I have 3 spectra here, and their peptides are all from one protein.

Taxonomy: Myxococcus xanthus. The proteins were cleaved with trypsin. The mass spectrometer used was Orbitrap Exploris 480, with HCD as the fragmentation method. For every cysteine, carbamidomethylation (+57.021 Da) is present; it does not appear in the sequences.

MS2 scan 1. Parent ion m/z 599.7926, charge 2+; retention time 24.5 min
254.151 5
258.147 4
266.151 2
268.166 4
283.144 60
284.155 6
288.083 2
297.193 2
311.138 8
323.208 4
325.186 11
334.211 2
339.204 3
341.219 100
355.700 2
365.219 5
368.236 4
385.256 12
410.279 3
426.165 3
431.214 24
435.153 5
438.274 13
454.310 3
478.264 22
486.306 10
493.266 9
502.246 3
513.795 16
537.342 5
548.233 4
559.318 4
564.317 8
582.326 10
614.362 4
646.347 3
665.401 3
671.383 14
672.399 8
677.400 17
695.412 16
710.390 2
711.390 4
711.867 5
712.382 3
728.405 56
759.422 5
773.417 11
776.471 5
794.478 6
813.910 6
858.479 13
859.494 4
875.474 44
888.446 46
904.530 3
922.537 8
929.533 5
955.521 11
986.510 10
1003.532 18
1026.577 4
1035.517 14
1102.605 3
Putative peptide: YFDGDFLPPK
Confidence: 0.99
Marked peaks: 283.14 (a2) | 288.08 (int. DGD) | 311.14 (b2) | 323.21 (y3-H2O) | 341.22 (y3) | 426.17 (b3) | 435.15 (int. FDGD) | 454.31 (y4) | 773.42 (y7) | 888.45 (y8) | 1035.52 (y9)
Probable second peptide in the scan: EKPVGAIVQFGGQTPLR/3 at m/z 599.67, with 258.15 (b2) | 385.26 (y3) | 486.31 (y4) | 582.33 (b6) | 614.36 (y5) | 671.38 (y6) | 695.41 (b7) | 728.41 (y7) | 794.48 (b8) | 875.47 (y8) | 922.54 (b9) | 1003.53 (y9) | 1102.61 (y10)

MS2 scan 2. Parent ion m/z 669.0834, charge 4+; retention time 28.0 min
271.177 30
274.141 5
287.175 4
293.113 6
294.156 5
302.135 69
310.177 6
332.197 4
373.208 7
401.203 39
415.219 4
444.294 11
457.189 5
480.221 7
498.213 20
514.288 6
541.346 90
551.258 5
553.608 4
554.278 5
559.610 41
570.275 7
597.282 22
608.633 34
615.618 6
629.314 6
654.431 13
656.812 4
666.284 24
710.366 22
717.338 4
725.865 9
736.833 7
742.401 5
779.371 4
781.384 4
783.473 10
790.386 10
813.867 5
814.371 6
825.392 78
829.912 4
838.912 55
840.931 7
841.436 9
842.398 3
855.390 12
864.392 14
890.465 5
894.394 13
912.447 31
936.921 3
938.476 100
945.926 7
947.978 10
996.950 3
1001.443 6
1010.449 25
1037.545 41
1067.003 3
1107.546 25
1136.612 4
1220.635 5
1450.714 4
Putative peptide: HGVADADIDVYRCPGTYELPGLVR
Confidence: 0.99
Marked peaks: 271.18 (y5²⁺) | 294.16 (b3) | 444.29 (y4) | 480.22 (b5) | 541.35 (y5) | 551.26 (b6) | 654.43 (y6) | 656.81 (b12²⁺) | 666.28 (b7) | 736.83 (b13²⁺) | 779.37 (b8) | 783.47 (y7) | 813.87 (b15²⁺) | 814.37 (b15²⁺ isotope) | 840.93 (y14²⁺) | 841.44 (y14²⁺ isotope) | 855.39 (b16-H2O²⁺) | 864.39 (b16²⁺) | 890.47 (y15²⁺) | 894.39 (b9) | 936.92 (b17-H2O²⁺) | 945.93 (b17²⁺) | 947.98 (y16²⁺) | 1001.44 (b18-H2O²⁺) | 1010.45 (b18²⁺)
Probable second peptide in the scan: SDVVIDLVCYR/2 at m/z 669.84, with 302.14 (b3) | 401.20 (b4) | 498.21 (y3) | 514.29 (b5) | 597.28 (y4) | 629.31 (b6) | 710.37 (y5) | 742.40 (b7) | 825.39 (y6) | 938.48 (y7) | 1037.55 (y8) | 1136.61 (y9)

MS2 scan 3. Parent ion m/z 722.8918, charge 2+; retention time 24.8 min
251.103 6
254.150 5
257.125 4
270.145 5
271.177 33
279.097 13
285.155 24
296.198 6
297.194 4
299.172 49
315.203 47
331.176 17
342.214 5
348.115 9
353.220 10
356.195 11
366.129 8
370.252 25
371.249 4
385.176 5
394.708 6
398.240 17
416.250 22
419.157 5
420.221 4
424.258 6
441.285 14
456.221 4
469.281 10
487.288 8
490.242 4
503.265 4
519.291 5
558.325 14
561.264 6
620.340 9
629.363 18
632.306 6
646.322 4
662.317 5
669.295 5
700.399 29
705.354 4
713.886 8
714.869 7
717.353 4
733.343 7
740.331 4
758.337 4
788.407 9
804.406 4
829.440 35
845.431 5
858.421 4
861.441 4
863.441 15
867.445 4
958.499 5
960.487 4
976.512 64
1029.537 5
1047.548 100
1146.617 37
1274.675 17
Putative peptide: GIGAVAFEAAAATPAK
Confidence: 0.99
Marked peaks: 270.15 (int. ATP) | 271.18 (a4) | 285.16 (int. AAAA) | 297.19 (y3-H2O) | 299.17 (b4) | 315.20 (y3) | 398.24 (b5) | 416.25 (y4) | 441.29 (a6) | 469.28 (b6) | 487.29 (y5) | 558.33 (y6) | 629.36 (y7) | 700.40 (y8) | 713.89 (p-H2O²⁺) | 829.44 (y9) | 958.50 (b11) | 976.51 (y10) | 1029.54 (b12) | 1047.55 (y11) | 1146.62 (y12) | 1274.68 (y14)

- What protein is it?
  6,7-dimethyl-8-ribityllumazine synthase (ribH, Q1D349).

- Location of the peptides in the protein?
  YFDGDFLPPK (4-13), HGVADADIDVYRCPGTYELPGLVR (42-65), GIGAVAFEAAAATPAK (100-115).

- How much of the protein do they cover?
  Coverage 30% (50/167 residues).